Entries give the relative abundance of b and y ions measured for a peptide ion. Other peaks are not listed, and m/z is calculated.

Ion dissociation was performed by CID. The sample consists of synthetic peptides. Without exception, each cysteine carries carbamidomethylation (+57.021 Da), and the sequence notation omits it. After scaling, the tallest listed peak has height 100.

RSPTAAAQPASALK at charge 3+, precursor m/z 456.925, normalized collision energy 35
147.113 (2.3) y1
166.121 (0.1) y3^2+
171.100 (0.7) b3^2+
244.140 (0.5) b2
245.155 (0.3) y5^2+
257.143 (0.6) b5^2+
260.197 (1.7) y2
292.661 (19.8) b6^2+
293.682 (23.6) y6^2+
328.180 (97.3) b7^2+
331.234 (1.2) y3
341.193 (1.4) b3
357.711 (19.1) y7^2+
392.209 (52.2) b8^2+
393.229 (8.4) y8^2+
418.266 (4.3) y4
428.748 (7.0) y9^2+
442.241 (4.2) b4
464.267 (1.1) y10^2+
476.254 (3.3) b10^2+
489.303 (2.1) y5
513.278 (14.0) b5
519.770 (3.1) b11^2+
555.289 (0.5) b12^2+
563.317 (0.8) y12^2+
584.315 (44.6) b6
586.356 (100.0) y6
606.833 (0.7) y13^2+
611.831 (14.7) b13^2+
655.352 (8.7) b7
714.414 (21.6) y7
783.411 (10.5) b8
785.452 (4.3) y8
927.526 (0.1) y10
951.501 (0.1) b10

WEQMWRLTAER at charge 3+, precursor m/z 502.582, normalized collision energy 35
152.584 (0.1) y2^2+
175.119 (4.7) y1
188.103 (0.3) y3^2+
238.627 (1.2) y4^2+
295.169 (0.8) y5^2+
304.162 (1.7) y2
316.129 (19.3) b2
373.219 (16.1) y6^2+
375.199 (10.1) y3
444.188 (7.1) b3
459.208 (13.8) b6^2+
466.259 (14.4) y7^2+
476.246 (13.7) y4
515.750 (1.3) b7^2+
531.779 (29.2) y8^2+
566.274 (3.1) b8^2+
575.228 (6.8) b4
589.330 (17.1) y5
595.809 (100.0) y9^2+
601.792 (0.8) b9^2+
660.330 (47.9) y10^2+
666.314 (7.0) b10^2+
745.432 (0.9) y6
761.308 (1.4) b5
917.409 (0.1) b6
931.511 (0.2) y7
1030.493 (0.1) b7
1062.551 (0.1) y8
1202.578 (0.1) b9

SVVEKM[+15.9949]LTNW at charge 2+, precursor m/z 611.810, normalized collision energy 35
187.108 (6.9) b2
205.097 (57.1) y1
272.160 (0.7) b5^2+
286.176 (5.1) b3
319.140 (16.6) y2
402.220 (2.2) b7^2+
415.219 (6.8) b4
420.188 (27.4) y3
452.744 (10.0) b8^2+
469.226 (2.8) y7^2+
509.766 (99.6) b9^2+
518.760 (75.9) y8^2+
533.272 (4.1) y4
543.314 (6.6) b5
568.294 (7.2) y9^2+
680.307 (6.0) y5
690.349 (3.6) b6
803.433 (89.5) b7
808.402 (15.1) y6
904.481 (34.8) b8
937.445 (17.1) y7
1018.524 (100.0) b9
1036.513 (19.7) y8

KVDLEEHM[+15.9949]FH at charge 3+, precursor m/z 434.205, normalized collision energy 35
152.076 (0.1) y2^2+
156.077 (14.2) y1
228.171 (1.8) b2
294.123 (15.4) y4^2+
303.145 (5.5) y2
343.198 (7.1) b3
357.687 (1.3) b6^2+
358.645 (34.8) y5^2+
426.217 (6.9) b7^2+
450.181 (12.3) y3
456.282 (2.4) b4
479.708 (28.4) y7^2+
499.734 (8.8) b8^2+
537.221 (55.7) y8^2+
573.268 (13.3) b9^2+
585.324 (18.5) b5
586.756 (90.7) y9^2+
587.240 (100.0) y4
714.367 (4.3) b6
716.282 (5.4) y5
845.325 (2.8) y6
851.426 (0.5) b7
958.409 (0.6) y7
998.461 (0.1) b8
1073.436 (0.1) y8

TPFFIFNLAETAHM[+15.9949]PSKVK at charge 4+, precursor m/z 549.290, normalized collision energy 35
187.642 (0.1) y3^2+
199.108 (0.5) b2
231.158 (0.1) y4^2+
246.181 (0.3) y2
279.684 (0.1) y5^2+
281.490 (0.1) y7^3+
305.169 (0.1) y8^3+
338.852 (0.4) y9^3+
346.176 (0.6) b3
353.202 (0.6) y6^2+
374.276 (0.2) y3
381.866 (2.0) y10^3+
405.545 (9.3) y11^3+
421.731 (1.8) y7^2+
443.239 (7.3) y12^3+
457.250 (7.5) y8^2+
461.308 (0.5) y4
481.254 (3.5) y13^3+
493.245 (2.6) b4
507.774 (17.2) y9^2+
530.277 (6.9) y14^3+
558.361 (1.8) y5
567.971 (1.0) y15^3+
572.295 (53.7) y10^2+
606.329 (12.4) b5
607.814 (100.0) y11^2+
616.994 (0.8) y16^3+
650.326 (0.2) b17^3+
664.356 (17.7) y12^2+
683.349 (0.4) b18^3+
698.368 (0.4) y18^3+
705.396 (0.5) y6
721.377 (10.5) y13^2+
745.377 (0.4) b13^2+
753.397 (6.1) b6
794.911 (0.7) y14^2+
818.895 (0.1) b14^2+
851.453 (1.7) y15^2+
867.421 (28.3) b15^2+
867.440 (28.3) b7
924.987 (0.2) y16^2+
974.985 (0.1) b17^2+
980.524 (8.9) b8
998.522 (0.1) y17^2+
1024.519 (0.1) b18^2+
1051.561 (1.2) b9
1143.583 (0.1) y10
1180.604 (0.2) b10

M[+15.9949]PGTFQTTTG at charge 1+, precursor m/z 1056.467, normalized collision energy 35
302.117 (1.7) b3
379.182 (6.1) y4
403.165 (9.0) b4
507.241 (11.9) y5
550.233 (21.1) b5
654.309 (10.2) y6
678.292 (73.8) b6
755.357 (5.8) y7
779.339 (61.1) b7
812.378 (22.4) y8
880.387 (46.3) b8
909.431 (15.4) y9
981.435 (100.0) b9

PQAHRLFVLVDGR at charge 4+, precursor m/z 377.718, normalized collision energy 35
174.087 (1.3) y3^2+
175.119 (1.0) y1
197.443 (0.2) b5^3+
223.622 (7.0) y4^2+
226.119 (0.1) b2
232.140 (4.9) y2
235.138 (0.2) b6^3+
280.164 (3.0) y5^2+
284.161 (0.3) b7^3+
317.184 (3.2) b8^3+
329.698 (0.5) y6^2+
347.167 (41.6) y3
352.204 (0.2) b6^2+
354.878 (31.8) b9^3+
358.885 (0.3) y9^3+
387.901 (12.8) b10^3+
403.232 (0.8) y7^2+
404.572 (0.4) y10^3+
425.738 (3.9) b7^2+
426.244 (3.9) b11^3+
428.251 (0.9) y11^3+
434.215 (0.1) b4
445.251 (0.8) b12^3+
446.236 (20.8) y4
475.272 (43.3) b8^2+
531.814 (100.0) b9^2+
537.825 (0.2) y9^2+
559.320 (1.3) y5
581.348 (4.2) b10^2+
590.316 (0.1) b5
606.354 (0.1) y10^2+
638.862 (0.1) b11^2+
658.388 (1.8) y6
667.372 (0.1) b12^2+
805.457 (0.1) y7
949.537 (0.1) b8

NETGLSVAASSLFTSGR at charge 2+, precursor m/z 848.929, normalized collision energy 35
244.093 (2.9) b2
319.172 (6.0) y3
345.140 (2.6) b3
402.162 (2.9) b4
420.220 (14.2) y4
427.722 (6.3) y8^2+
463.241 (0.9) y9^2+
498.759 (8.5) y10^2+
515.246 (10.3) b5
548.293 (3.4) y11^2+
567.289 (38.9) y5
602.278 (8.4) b6
648.351 (4.6) y13^2+
676.862 (3.8) y14^2+
680.373 (20.7) y6
701.346 (20.5) b7
727.386 (24.6) y15^2+
767.405 (40.5) y7
772.384 (18.1) b8
791.907 (11.6) y16^2+
854.437 (11.2) y8
925.474 (54.7) y9
930.453 (14.6) b10
996.511 (100.0) y10
1017.485 (2.8) b11
1095.579 (27.6) y11
1130.569 (7.4) b12
1182.611 (33.3) y12
1277.637 (10.2) b13
1295.695 (5.9) y13
1352.717 (12.8) y14
1378.685 (10.4) b14
1453.765 (9.9) y15
1465.717 (2.8) b15
1522.738 (3.4) b16
1582.807 (0.5) y16

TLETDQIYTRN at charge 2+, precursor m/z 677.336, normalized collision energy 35
215.139 (9.2) b2
289.162 (12.4) y2
344.182 (9.5) b3
390.210 (32.5) y3
397.711 (0.2) y6^2+
445.229 (4.2) b4
455.225 (0.5) y7^2+
553.273 (74.4) y4
560.256 (11.4) b5
570.270 (12.2) y9^2+
611.309 (100.0) b10^2+
626.812 (1.5) y10^2+
666.357 (17.8) y5
688.315 (4.4) b6
794.416 (18.7) y6
801.399 (31.2) b7
909.442 (14.5) y7
964.462 (17.6) b8
1010.490 (30.9) y8
1065.510 (7.8) b9
1139.533 (34.3) y9
1221.611 (10.3) b10
1252.617 (0.1) y10

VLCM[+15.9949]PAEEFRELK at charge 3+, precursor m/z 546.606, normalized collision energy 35
195.123 (0.2) y3^2+
213.160 (6.5) b2
260.197 (3.1) y2
273.174 (0.8) y4^2+
346.708 (1.6) y5^2+
373.190 (3.5) b3
389.239 (0.7) y3
411.229 (1.8) y6^2+
475.751 (15.5) y7^2+
511.269 (5.4) y8^2+
520.226 (5.6) b4
559.796 (7.3) y9^2+
617.279 (1.8) b5
625.289 (1.4) b10^2+
633.313 (11.0) y10^2+
688.316 (3.3) b6
689.810 (9.6) b11^2+
692.409 (0.8) y5
713.329 (100.0) y11^2+
746.352 (1.5) b12^2+
769.871 (13.0) y12^2+
817.358 (1.2) b7
821.452 (0.3) y6
946.401 (2.0) b8
950.494 (0.2) y7
1093.469 (0.4) b9
1118.584 (0.3) y9

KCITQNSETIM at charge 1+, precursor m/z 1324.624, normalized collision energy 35
402.217 (0.6) b3
493.233 (0.2) y4
503.265 (1.7) b4
580.265 (0.2) y5
631.323 (4.8) b5
694.308 (0.4) y6
745.366 (5.2) b6
822.366 (1.0) y7
832.398 (5.1) b7
923.414 (1.3) y8
961.441 (17.1) b8
1036.498 (0.5) y9
1062.488 (20.3) b9
1175.573 (100.0) b10
1196.529 (1.9) y10

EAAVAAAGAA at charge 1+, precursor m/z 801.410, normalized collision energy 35
272.124 (1.7) b3
360.188 (0.2) y5
431.225 (2.1) y6
442.230 (2.1) b5
513.267 (7.1) b6
530.293 (2.5) y7
584.304 (12.6) b7
601.330 (1.1) y8
641.325 (20.0) b8
712.362 (100.0) b9